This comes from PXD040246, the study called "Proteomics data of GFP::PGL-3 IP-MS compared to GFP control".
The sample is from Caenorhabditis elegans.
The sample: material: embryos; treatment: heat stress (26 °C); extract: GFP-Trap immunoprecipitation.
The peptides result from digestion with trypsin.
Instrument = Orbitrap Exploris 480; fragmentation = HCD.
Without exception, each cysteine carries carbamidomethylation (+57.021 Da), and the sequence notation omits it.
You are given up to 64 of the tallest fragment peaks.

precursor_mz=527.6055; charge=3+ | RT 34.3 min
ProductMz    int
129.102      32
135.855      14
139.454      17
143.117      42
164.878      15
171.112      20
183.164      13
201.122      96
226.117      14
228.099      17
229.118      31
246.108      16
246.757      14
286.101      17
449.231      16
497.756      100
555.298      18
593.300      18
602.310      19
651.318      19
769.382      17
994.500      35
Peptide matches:
- DITSGIPQVDHVSGR (high, 90%)
Modifications: none
Calculated monoisotopic mass: 1579.7954 Da
Protein: Putative ATP-dependent RNA helicase ZK686.2 (ZK686.2, P34668)
Protein positions: 350-364
Observed mass: 1579.795 Da
Stretches of unproven order: D1-I2, T3-I6, V9-D10, H11-R15
Explained peaks: y9^2 497.756 | a2 201.122 | int GI-CO 143.117 | y9 994.500 | b2 229.118 | int GI 171.112 | y5 555.298 | int TSG-H2O 228.099 | y7 769.382 | y8^2 449.231 | int TSG 246.108 | int PQ 226.117